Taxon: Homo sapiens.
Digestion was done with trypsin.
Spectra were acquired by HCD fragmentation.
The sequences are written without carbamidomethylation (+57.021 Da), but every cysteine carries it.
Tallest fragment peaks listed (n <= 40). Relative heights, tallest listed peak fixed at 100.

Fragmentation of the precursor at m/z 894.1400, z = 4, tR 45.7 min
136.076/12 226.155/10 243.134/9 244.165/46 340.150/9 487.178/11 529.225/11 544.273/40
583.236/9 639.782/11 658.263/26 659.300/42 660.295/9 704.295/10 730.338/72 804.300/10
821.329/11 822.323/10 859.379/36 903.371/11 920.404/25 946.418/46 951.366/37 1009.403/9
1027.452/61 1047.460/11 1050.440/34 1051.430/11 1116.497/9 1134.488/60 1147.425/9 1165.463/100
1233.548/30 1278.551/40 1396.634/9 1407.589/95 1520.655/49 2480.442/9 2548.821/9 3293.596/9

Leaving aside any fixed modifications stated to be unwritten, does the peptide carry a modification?
Yes, it bears cyclisation to pyroglutamate on the N-terminus.

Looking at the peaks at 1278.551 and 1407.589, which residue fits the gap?
The gap equals 129.038 and corresponds to glutamate (E), which has a residue mass of 129.043.

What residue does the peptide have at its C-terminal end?
Residue: lysine (K).

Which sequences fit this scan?
[-17.0265]-QEVESHEEVDLELPSTENEYVSTSEADGGGEPK
How sure: 99%

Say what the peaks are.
{"136.08": "imm(Y)", "226.16": "y2-H2O", "243.13": "internal-LE", "244.17": "y2", "340.15": "b3", "529.23": "internal-PSTEN", "544.27": "y6", "583.24": "b10++", "639.78": "b11++", "658.26": "internal-PSTENE", "659.30": "y7", "704.30": "b12++", "730.34": "y8", "822.32": "b7", "859.38": "y9", "946.42": "y10", "951.37": "b8", "1027.45": "y20++", "1047.46": "y11", "1050.44": "b9", "1116.50": "y12-H2O", "1134.49": "y12", "1165.46": "b10", "1233.55": "y13", "1278.55": "b11", "1396.63": "y14", "1407.59": "b12", "1520.66": "b13"}

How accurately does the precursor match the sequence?
Calc. m/z 894.1432, error -3.6 ppm.